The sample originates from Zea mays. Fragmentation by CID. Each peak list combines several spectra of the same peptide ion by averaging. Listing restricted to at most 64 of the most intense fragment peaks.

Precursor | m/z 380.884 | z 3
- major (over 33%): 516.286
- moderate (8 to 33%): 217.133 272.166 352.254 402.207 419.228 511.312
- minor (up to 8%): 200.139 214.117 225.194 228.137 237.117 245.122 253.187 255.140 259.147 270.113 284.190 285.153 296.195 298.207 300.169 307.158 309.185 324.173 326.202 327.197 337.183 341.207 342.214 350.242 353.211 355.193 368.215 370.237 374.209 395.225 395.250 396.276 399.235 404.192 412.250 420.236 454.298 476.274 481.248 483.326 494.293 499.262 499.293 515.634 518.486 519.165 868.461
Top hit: VQGLVQSNPAK - moderate
Peak assignments:
516.286	y5+
420.236	y8-NH3++
285.153	b3+
228.137	b2+
499.262	y5-NH3+
200.139	a2+